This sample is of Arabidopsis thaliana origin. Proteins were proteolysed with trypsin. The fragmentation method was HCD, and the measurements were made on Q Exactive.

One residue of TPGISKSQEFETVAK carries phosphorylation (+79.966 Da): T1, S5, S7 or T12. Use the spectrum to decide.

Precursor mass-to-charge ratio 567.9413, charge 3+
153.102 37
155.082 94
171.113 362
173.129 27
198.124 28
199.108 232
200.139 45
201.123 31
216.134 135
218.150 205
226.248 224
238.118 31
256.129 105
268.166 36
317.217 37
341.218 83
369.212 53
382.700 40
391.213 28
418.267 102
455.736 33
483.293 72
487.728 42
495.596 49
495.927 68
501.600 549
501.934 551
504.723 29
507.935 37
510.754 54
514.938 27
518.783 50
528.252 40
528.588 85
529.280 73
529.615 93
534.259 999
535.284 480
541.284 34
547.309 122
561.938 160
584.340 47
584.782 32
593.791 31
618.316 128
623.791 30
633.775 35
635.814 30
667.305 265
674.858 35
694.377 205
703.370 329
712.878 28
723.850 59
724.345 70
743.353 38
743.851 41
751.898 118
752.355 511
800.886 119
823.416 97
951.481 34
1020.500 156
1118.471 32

The peptide is TPGISKS(+79.97)QEFETVAK; the site is S7. Ion(s) b6 at 584.340, y10^2 at 623.791 and y9 at 1118.471: match for S7, no match for S5. It is S7, and not T12, that fits y4 at 418.267, y5 at 547.309 and y6 at 694.377. Placement on S7 fits b2 at 199.108, y11^2 at 667.305 and y13^2 at 752.355; placement on T1 does not.

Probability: 99%
Annotation: 218.150 -> y2 +AK, 317.217 -> y3 +V, 418.267 -> y4 +T, 547.309 -> y5 +E, 694.377 -> y6 +F, 823.416 -> y7 +E, 951.481 -> y8 +Q, 1118.471 -> y9 +S(+79.97), 623.791 -> y10^2 +K, 667.305 -> y11^2 +S, 723.850 -> y12^2 +I, 752.355 -> y13^2 +G, 800.886 -> y14^2 +P, 534.259 -> y14^3, 199.108 -> b2 +TP, 256.129 -> b3 +G, 369.212 -> b4 +I, 584.340 -> b6 +SK, 504.723 -> b9^2 +S(+79.97)QE, 200.139 -> y2-18, 201.123 -> y2-17, 1020.500 -> y9-98, 510.754 -> y9-98^2, 618.316 -> y11-98^2, 674.858 -> y12-98^2, 703.370 -> y13-98^2, 743.353 -> y13-18^2, 743.851 -> y13-17^2, 751.898 -> y14-98^2, 238.118 -> b3-18, 391.213 -> b8-98^2, 455.736 -> b9-98^2, 593.791 -> b11-98^2, 633.775 -> b11-18^2, 171.113 -> a2, 341.218 -> a4, 535.284 -> p-98^3, 561.938 -> p-18^3, 155.082 -> internal PG, 198.124 -> internal SK-18, 216.134 -> internal SK, 268.166 -> internal PGI, 483.293 -> internal PGISK, 724.345 -> y12^2 isotope